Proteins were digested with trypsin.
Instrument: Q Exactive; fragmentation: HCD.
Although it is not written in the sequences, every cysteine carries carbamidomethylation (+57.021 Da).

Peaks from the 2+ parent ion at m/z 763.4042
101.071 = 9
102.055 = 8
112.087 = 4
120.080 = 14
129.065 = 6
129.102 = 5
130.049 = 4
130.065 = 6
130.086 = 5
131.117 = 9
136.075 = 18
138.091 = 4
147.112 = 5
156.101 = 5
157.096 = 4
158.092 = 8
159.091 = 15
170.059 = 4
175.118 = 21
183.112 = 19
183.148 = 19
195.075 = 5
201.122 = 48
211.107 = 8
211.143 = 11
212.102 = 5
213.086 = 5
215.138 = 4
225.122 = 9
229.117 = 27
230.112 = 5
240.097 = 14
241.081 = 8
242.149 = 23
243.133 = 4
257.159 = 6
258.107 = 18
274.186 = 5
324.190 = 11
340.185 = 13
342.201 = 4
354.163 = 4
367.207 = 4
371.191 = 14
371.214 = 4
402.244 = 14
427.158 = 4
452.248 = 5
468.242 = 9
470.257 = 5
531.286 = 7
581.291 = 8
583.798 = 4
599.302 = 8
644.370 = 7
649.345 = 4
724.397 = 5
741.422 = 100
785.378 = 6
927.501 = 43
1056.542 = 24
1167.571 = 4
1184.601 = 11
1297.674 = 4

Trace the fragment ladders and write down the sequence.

The precursor, m/z 763.4042 with charge state 2+, has neutral mass 1524.794 Da.

y series from the C-terminal end, starting value H2O + H+ (19.018):
y1 175.118: +156.100 = R
y2 274.186: +99.068 = V
y3 402.244: +128.058 = Q
y4 531.286: +129.042 = E
y5 644.370: +113.084 = L/I
y6 741.422: +97.052 = P
y7 927.501: +186.079 = W
y8 1056.542: +129.041 = E
y9 1184.601: +128.059 = Q
y10 1297.674: +113.073 = L/I
From the last y ion to the whole peptide (MH+): 228.13 = perhaps D + L/I, or E + V (order unknown)

b fragments, read from the N-terminus, starting with one proton (1.007):
b2 229.117: +228.110 = perhaps D + L/I, or E + V, or M + P (order unknown)
b3 342.201: +113.084 = L/I
b4 470.257: +128.056 = Q
b5 599.302: +129.045 = E
b6 785.378: +186.076 = W

Result: {228.110}LQEWPLEQVR, incomplete where a mass is shown. L stands for leucine or isoleucine, which have the same mass.

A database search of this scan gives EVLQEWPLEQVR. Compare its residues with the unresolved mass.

The gap of 228.110 is EV, calculated 228.111.
The peptide's calculated mass is 1524.794 Da.

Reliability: firm, 99%
Peak annotations: y(6) at 741.422, a(2) at 201.122, y(7) at 927.501, b(2) at 229.117, y(8) at 1056.542, internal LQ at 242.149, y(1) at 175.118, internal PL-CO at 183.148, internal QE at 258.107, imm. W at 159.091, internal LQE at 371.191, y(3) at 402.244, internal QE-H2O at 240.097, internal PLE at 340.185, internal PL at 211.143, y(9) at 1184.601, b(3)-H2O at 324.190, imm. Q at 101.071, internal PLEQ at 468.242, internal LE-H2O at 225.122, a(1) at 102.055, b(5)-H2O at 581.291, b(5) at 599.302, b(2)-H2O at 211.107, y(1)-NH3 at 158.092, y(5) at 644.370, y(4) at 531.286, b(6) at 785.378, y(2)-NH3 at 257.159, internal QE-CO at 230.112, y(6)-NH3 at 724.397, b(4) at 470.257, y(2) at 274.186, b(4)-H2O at 452.248, y(10)(2+) at 649.345, b(3) at 342.201, internal LE at 243.133, y(10) at 1297.674, y(9)-H2O(2+) at 583.798, y(6)(2+) at 371.214, y(9)-NH3 at 1167.571, imm. R-NH3 at 112.087, internal LE-CO at 215.138